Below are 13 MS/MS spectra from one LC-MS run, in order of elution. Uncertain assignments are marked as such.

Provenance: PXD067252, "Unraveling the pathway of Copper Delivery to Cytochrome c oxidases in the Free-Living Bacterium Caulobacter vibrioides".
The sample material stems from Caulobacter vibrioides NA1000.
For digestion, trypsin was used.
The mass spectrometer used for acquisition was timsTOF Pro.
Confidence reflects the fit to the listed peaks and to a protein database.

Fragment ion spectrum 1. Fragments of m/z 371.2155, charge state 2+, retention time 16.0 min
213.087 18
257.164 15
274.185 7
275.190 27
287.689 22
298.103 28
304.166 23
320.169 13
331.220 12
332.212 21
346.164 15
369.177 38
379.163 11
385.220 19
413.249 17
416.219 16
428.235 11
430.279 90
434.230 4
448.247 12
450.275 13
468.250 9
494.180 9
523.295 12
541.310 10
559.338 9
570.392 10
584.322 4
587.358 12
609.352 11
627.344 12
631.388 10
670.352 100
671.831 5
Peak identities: 257.16 y2-NH3; 274.19 y2; 369.18 b4; 413.25 y4-NH3; 430.28 y4; 468.25 b5; 523.30 y5-H2O; 541.31 y5
Ranking:
  VTE(-h2o)GVVR	medium
  VT(-h2o)EGVVR	very low
Localization is not certain.

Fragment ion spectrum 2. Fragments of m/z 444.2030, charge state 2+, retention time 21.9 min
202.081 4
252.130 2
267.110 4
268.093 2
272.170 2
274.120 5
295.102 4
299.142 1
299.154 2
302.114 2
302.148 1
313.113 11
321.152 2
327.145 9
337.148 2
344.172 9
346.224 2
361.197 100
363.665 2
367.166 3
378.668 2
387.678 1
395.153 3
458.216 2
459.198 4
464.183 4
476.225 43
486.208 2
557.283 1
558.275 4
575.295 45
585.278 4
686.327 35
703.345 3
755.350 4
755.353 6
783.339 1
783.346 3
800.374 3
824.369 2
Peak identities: 274.12 internal-DW-CO; 295.10 b3-H2O; 302.11 internal-DW; 313.11 b3; 344.17 y2-NH3; 361.20 y2; 395.15 b4-NH3; 458.22 y3-H2O; 459.20 y3-NH3; 476.23 y3; 557.28 y4-H2O; 558.28 y4-NH3; 575.30 y4; 686.33 y5-NH3; 703.35 y5; 755.35 y6-NH3
Ranking:
  DS(-h2o)QVDWR	medium
  D(-h2o)SQVDWR	very low
Localization is not certain.

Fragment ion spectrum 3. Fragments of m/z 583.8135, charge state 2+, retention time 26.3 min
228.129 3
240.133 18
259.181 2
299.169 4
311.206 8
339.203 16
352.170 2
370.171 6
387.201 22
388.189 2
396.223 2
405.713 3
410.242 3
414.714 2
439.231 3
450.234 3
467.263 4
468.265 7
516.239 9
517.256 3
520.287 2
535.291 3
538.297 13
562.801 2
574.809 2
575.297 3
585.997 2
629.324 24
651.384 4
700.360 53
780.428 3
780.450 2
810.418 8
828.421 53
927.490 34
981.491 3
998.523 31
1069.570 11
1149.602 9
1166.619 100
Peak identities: 240.13 b3; 299.17 internal-AVQ; 311.21 a4; 339.20 b4; 370.17 y3-NH3; 387.20 y3; 405.71 y7-H2O++; 414.71 y7++; 450.23 b5-NH3; 467.26 b5; 516.24 y4; 520.29 b6-H2O; 535.29 y10++; 538.30 b6; 574.81 precursor-H2O++; 575.30 precursor-NH3++; 629.32 y5; 651.38 b7; 700.36 y6; 780.43 b8; 810.42 y7-H2O; 828.42 y7; 927.49 y8; 981.49 y9-NH3; 998.52 y9; 1069.57 y10; 1166.62 precursor
Ranking:
  PAAVQALEPDR	high
PTMs: none
Chemical formula: C50H83N15O17
Mass error: +2.8 ppm
Order not shown by the fragments: P9-R11

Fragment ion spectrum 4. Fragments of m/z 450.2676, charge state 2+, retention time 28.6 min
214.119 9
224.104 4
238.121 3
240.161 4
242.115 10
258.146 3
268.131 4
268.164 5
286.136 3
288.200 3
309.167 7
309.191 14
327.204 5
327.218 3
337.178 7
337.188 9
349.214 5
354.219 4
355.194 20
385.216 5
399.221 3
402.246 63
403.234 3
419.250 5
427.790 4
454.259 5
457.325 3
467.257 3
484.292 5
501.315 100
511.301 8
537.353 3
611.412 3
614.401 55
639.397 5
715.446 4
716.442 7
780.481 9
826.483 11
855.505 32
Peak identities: 214.12 internal-VGG; 258.15 a3; 268.13 b3-H2O; 286.14 b3; 288.20 y2; 327.20 internal-LVGG; 385.22 y4-NH3; 399.22 b4; 402.25 y4; 484.29 y5-NH3; 501.32 y5; 614.40 y6; 715.45 y7; 780.48 y8-H2O
Ranking:
  TT(-h2o)TLVGGLR	low
  T(-h2o)TTLVGGLR	very low
Localization is not certain.

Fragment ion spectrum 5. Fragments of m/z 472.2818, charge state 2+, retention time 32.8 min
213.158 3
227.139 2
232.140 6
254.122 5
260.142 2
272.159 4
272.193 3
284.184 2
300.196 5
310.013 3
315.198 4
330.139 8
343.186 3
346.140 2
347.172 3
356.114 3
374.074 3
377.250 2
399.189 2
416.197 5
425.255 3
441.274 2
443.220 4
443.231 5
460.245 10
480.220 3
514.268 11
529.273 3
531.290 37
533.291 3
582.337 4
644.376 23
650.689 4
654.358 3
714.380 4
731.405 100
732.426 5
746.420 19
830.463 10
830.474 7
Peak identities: 213.16 b2; 232.14 y2; 272.16 internal-SIA; 272.19 a3; 300.20 b3; 330.14 y3-NH3; 347.17 y3; 443.22 y4-NH3; 460.25 y4; 514.27 y5-NH3; 531.29 y5; 644.38 y6; 714.38 y7-NH3; 731.41 y7; 830.47 y8
Ranking:
  LVSIAIDGR	high
PTMs: none
Chemical formula: C41H74N12O13
Mass error: -0.8 ppm
Order not shown by the fragments: G8-R9

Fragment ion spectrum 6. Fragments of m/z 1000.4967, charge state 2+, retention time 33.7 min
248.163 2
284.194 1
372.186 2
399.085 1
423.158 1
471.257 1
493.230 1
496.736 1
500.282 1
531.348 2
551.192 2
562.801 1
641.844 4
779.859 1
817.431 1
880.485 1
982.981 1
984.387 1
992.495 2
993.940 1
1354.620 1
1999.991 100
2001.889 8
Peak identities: 248.16 y2; 496.74 b8++; 531.35 y5; 779.86 y13++; 880.49 y8; 1354.62 b11; 1999.99 precursor
Ranking:
  KLAEEYEQ(deam)QYADGLITK	low
  KLAEEYEQQ(deam)YADGLITK	very low
Localization is not certain.

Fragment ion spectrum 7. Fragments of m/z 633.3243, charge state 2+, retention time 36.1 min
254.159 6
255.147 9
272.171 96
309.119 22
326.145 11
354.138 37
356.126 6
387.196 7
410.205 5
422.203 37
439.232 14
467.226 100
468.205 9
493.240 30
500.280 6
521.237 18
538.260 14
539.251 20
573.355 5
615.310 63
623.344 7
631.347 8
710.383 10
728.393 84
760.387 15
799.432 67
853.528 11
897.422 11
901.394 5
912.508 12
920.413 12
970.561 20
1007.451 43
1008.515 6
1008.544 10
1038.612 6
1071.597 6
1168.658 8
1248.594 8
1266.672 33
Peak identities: 254.16 y2-H2O; 255.15 y2-NH3; 272.17 y2; 326.15 a4; 354.14 b4; 387.20 y3; 467.23 b5; 500.28 y4; 521.24 b6-NH3; 538.26 b6; 615.31 y5; 710.38 y6-H2O; 728.39 y6; 799.43 y7; 912.51 y8; 1008.54 y9-H2O
Ranking:
  (pyro)-EGANLALDIDPR	medium

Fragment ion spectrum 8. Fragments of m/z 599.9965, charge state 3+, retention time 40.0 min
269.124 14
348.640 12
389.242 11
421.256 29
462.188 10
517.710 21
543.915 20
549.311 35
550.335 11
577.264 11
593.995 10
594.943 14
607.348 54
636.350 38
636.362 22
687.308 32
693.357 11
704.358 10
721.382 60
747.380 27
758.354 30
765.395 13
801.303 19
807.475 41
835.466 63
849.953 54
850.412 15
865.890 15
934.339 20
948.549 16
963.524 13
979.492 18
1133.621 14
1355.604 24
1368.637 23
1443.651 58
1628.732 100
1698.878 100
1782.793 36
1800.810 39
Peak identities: 389.24 y3; 550.34 b5; 594.00 precursor-H2O+++; 607.35 y5; 693.36 y12++; 704.36 y6-NH3; 721.38 y6; 807.48 a8; 835.47 b8; 849.95 y15++; 948.55 b9; 963.52 y8; 1133.62 y10; 1698.88 y15
Ranking:
  VTLVHN(deam)GIIENFAELK	high
PTMs: deamidation on N6
Chemical formula: C82H132N20O25
Mass error: +0.2 ppm
Order not shown by the fragments: T2-V4, G7-I8, F12-A13, E14-K16

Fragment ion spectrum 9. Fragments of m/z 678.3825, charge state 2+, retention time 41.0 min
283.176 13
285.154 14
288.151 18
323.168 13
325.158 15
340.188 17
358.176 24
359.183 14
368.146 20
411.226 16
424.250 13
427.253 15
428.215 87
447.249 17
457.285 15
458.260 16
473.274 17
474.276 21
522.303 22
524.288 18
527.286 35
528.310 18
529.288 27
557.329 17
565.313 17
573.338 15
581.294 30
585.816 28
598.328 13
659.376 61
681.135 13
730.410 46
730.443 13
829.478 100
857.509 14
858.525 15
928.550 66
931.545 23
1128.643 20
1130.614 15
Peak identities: 283.18 y3-H2O; 428.22 b4; 473.27 y5; 527.29 b5; 659.38 y7; 730.41 y8; 829.48 y9; 928.55 y10; 1128.64 y12
Ranking:
  NLEAVVASVTAAT(-h2o)K	very low
  NLEAVVASVT(-h2o)AATK	very low
Localization is not certain.

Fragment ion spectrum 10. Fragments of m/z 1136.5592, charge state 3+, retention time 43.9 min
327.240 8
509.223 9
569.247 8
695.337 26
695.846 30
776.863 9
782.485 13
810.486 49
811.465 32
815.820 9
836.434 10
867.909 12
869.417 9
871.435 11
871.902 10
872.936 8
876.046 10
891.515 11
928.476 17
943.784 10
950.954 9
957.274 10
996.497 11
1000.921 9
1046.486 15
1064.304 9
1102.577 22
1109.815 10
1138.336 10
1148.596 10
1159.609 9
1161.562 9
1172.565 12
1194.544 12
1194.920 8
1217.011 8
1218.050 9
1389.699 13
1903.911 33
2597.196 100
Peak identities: 695.34 y12++; 776.86 y13++; 810.49 b8; 1161.56 y10-NH3; 1194.54 y21++
Ranking:
  VALLQDGIPLNDSGN(deam)YAIYPNQQM(ox)DSELIAK	very low
  VALLQ(deam)DGIPLNDSGNYAIYPNQQM(ox)DSELIAK	very low
  VALLQDGIPLN(deam)DSGNYAIYPNQQM(ox)DSELIAK	very low
Localization is not certain.

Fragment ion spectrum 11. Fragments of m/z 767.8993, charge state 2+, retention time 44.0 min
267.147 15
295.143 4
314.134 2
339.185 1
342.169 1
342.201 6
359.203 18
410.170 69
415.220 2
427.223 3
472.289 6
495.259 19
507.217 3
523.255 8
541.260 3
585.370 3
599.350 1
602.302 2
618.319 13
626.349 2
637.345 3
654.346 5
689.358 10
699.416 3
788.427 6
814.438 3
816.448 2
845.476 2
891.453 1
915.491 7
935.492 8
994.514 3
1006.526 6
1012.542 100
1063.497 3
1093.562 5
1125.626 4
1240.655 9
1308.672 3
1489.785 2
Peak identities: 267.15 a2; 295.14 b2; 314.13 internal-PTD; 359.20 y3; 410.17 b3; 472.29 y4; 495.26 a4; 523.26 b4; 541.26 internal-PTDNL; 585.37 y5; 602.30 b5-H2O; 654.35 internal-PTDNLL; 699.42 y6; 814.44 y7; 915.49 y8; 1012.54 y9; 1063.50 b9; 1125.63 y10; 1240.66 y11
Ranking:
  FFDIPTDNLLPSR	high
PTMs: none
Chemical formula: C71H107N17O21
Mass error: +0.8 ppm
Order not shown by the fragments: P11-R13

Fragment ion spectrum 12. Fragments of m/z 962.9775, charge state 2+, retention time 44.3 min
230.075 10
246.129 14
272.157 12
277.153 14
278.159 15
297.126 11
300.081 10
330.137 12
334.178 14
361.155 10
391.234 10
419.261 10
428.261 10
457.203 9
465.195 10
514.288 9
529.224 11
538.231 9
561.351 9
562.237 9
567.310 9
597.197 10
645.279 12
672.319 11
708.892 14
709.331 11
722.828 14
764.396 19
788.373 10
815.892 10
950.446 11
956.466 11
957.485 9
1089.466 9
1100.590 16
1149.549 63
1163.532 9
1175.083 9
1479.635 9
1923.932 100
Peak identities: 277.15 b2; 334.18 b3; 391.23 y3; 457.20 internal-DNVQ; 764.40 y6; 815.89 y15-NH3++; 950.45 y8; 956.47 b9-H2O; 957.49 b9-NH3; 1149.55 y10; 1923.93 precursor
Ranking:
  IYGLDNVQAGEMLEFPK via the M+1 peak	low
  IYGLDN(deam)VQAGEMLEFPK	very low
Deamidation and a 13C precursor both add about 1 Da.

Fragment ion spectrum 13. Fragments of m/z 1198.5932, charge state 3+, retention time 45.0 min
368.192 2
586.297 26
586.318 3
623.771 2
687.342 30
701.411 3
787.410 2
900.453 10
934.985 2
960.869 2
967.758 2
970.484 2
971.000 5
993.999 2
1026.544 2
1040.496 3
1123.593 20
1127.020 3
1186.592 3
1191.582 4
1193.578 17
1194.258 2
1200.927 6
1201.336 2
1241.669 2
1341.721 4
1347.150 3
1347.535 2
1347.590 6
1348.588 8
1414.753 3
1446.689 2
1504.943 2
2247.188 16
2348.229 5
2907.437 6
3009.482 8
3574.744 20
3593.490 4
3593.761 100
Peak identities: 586.30 y5; 623.77 b11++; 687.34 y6; 900.45 y8; 1026.54 y20++; 1040.50 b20++; 1123.59 y22++; 1341.72 y12; 1347.15 b26++; 1347.59 b12; 1348.59 b12 13C
Ranking:
  HDMNAIGC(cam)VFTTPPLAEGPATAQSLINVTPDAQR via the M+1 peak	low